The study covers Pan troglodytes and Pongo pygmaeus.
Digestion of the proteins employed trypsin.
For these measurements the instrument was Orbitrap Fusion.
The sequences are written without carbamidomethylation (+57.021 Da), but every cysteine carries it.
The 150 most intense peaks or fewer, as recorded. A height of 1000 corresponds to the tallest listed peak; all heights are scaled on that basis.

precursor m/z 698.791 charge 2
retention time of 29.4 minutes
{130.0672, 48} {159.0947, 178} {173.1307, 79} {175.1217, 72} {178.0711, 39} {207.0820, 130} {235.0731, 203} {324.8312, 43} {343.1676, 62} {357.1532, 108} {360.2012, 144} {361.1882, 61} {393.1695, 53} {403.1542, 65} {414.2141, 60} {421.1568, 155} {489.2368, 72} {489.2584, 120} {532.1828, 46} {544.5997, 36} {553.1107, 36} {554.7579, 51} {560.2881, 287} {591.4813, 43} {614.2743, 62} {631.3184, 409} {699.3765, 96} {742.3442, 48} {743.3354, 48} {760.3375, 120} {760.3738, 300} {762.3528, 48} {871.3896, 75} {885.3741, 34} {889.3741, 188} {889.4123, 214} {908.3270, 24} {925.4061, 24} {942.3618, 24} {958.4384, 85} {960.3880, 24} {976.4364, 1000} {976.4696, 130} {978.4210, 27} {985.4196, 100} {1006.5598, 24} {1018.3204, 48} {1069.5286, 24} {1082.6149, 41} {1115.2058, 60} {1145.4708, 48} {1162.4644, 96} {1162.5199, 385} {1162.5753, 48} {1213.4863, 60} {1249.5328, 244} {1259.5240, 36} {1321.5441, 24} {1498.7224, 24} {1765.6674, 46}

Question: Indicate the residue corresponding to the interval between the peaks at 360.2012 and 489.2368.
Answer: The distance between the peaks is 129.0356, which fits the residue mass of glutamate (E), 129.0426.

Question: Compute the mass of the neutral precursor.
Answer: Mass (neutral) 1395.567 Da, computed as (m/z − 1.00728) × 2.

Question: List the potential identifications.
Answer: M[+15.9949]SWSEEAAENAR (confidence 0.99)

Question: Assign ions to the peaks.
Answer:
- y9, 976.4364
- y6, 631.3184
- y10, 1162.5199
- y7, 760.3738
- y5, 560.2881
- y11, 1249.5328
- y8, 889.4123
- b2, 235.0731
- imm W, 159.0947
- b3, 421.1568
- y3, 360.2012
- a2, 207.0820
- y9-H2O, 958.4384
- y8-H2O, 871.3896
- y1, 175.1217
- y4, 489.2368
- y3-NH3, 343.1676
- y7-H2O, 742.3442
- y7-NH3, 743.3354
- y10-NH3, 1145.4708

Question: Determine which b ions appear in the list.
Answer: b2 and b3.

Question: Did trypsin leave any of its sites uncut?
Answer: Missed sites: 0.

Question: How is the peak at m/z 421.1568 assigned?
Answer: That's b3 at m/z 421.1568, in other words the first 3 residues (MSW), charge 1+.